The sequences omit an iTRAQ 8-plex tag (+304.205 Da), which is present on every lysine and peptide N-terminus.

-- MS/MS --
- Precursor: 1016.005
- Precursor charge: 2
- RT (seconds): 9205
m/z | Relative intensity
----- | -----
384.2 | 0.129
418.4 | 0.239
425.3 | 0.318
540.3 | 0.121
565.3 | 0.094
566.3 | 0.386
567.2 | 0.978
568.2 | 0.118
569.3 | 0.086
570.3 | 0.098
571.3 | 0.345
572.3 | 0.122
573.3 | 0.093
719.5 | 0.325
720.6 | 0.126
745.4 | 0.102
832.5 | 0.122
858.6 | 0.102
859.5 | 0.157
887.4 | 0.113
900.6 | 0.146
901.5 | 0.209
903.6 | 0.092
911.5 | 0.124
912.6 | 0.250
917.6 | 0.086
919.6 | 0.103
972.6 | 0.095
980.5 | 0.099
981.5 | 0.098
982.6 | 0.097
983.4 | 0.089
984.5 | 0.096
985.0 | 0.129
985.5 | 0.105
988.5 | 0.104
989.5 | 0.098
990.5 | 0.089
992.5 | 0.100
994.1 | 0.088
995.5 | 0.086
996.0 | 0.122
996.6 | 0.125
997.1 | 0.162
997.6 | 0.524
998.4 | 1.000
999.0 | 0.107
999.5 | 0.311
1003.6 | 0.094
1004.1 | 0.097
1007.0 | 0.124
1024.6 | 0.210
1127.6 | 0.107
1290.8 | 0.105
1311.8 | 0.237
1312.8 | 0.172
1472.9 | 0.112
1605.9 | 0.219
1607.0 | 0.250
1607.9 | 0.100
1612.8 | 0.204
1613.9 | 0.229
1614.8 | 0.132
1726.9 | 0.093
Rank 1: IWDLAQQMSLN[Deamidated]SYR at M+1 (55%)
Peak assignments: 425.3 [y3], 540.3 [y4], 999.5 [y8], 1127.6 [y9], 1311.8 [y11], 1612.8 [y13], 418.4 [b1], 719.5 [b3], 832.5 [b4], 903.6 [b5], 1290.8 [b8], 1605.9 [b11], 1472.9 [b10-H2O], 1003.6 [a6], 720.6 [b3+i], 1312.8 [y11+i], 1607.0 [b11+i], 1613.9 [y13+i]

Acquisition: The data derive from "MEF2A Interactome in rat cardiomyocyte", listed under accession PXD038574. Species: Rattus norvegicus. Experimental condition: strain: Sprague Dawley; material: primary neonatal cardiomyocytes; treatment: anti-Flag immunoprecipitation; medium: DMEM/F12 with 10% fetal bovine serum; mixed conditions: 3 Flag-MEF2A transfected and 3 non-transfected control IPs. Protein digestion was performed with trypsin. Measured on Orbitrap Fusion (CID). Fragments were measured at unit resolution, so match them within 0.5 m/z.